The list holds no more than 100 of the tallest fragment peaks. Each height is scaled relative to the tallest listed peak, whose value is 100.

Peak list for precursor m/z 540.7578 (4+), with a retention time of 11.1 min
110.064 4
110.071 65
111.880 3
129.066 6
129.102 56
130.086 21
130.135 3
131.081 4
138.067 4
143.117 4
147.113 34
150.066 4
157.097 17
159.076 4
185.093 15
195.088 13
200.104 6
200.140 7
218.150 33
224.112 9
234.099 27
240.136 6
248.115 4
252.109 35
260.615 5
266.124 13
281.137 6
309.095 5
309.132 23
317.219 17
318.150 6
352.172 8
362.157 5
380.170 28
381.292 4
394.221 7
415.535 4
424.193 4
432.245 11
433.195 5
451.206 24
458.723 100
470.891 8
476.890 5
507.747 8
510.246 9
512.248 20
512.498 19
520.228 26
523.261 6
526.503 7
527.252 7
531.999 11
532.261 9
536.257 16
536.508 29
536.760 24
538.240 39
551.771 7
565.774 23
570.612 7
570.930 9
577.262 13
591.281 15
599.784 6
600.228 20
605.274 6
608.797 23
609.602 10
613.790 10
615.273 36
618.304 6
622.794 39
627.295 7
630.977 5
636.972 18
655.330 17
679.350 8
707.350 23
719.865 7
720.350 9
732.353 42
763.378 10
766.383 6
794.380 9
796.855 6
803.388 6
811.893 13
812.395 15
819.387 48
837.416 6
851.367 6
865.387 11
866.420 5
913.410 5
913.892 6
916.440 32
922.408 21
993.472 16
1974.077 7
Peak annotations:
H immonium	110.07
GA internal	129.07
y1-H2O	129.10
y1-NH3	130.09
AS-CO internal	131.08
y1	147.11
SP-CO internal	157.10
AS internal	159.08
SP internal	185.09
GH internal	195.09
GAA internal	200.10
y2-H2O	200.14
y2	218.15
a3	224.11
b3-H2O	234.10
b3	252.11
b7-H2O++	260.62
HGA internal	266.12
a4	281.14
b4	309.13
y3	317.22
b8++	318.15
a5	352.17
b5-H2O	362.16
b5	380.17
KGAH internal	394.22
b14+++	415.54
y4	432.25
b6-H2O	433.20
b6	451.21
y10++	458.72
b16+++	476.89
a7	510.25
y22++++	512.25
y22++++ isotope	512.50
b7-H2O	520.23
y23++++	526.50
y11++	527.25
precursor-H2O++++	536.26
precursor-NH3++++	536.51
precursor-NH3++++ isotope	536.76
b7	538.24
y18+++	570.61
y13++	591.28
b14-H2O++	613.79
b21+++	615.27
y6	618.30
b14++	622.79
y21+++	636.97
y14++	655.33
y8	732.35
y16++	763.38
y17-NH3++	803.39
y17++	811.89
y17++ isotope	812.40
y9	819.39
b10	851.37
b21-H2O++	913.41
b21-NH3++	913.89
y10	916.44
b21++	922.41
Best match: GGHGAASPSEKGAHPSGGADDVAK (very strong, 99%)
Modifications: none | Chemical formula: C88H138N30O34 | Precursor error: +1.4 ppm | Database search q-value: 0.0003 | Species: Homo sapiens | Neutral mass: 2159.002 Da

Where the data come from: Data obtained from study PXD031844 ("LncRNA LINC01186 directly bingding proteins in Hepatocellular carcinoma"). Sample species: Homo sapiens. RNA pulldown from HepG2 lysate with biotinylated LINC01186 or EGFP RNA; SDS-PAGE, Coomassie staining, in-gel trypsin digestion, ZipTip C18 cleanup; LC-MS/MS on Orbitrap Fusion; Proteome Discoverer 2.1 search. Recorded for this sample: strain: HepG2; material: cell lysate; extract: RNA pulldown, in-gel tryptic digest. The digest was prepared with trypsin. For these measurements the instrument was Orbitrap Fusion and fragmentation was done by HCD.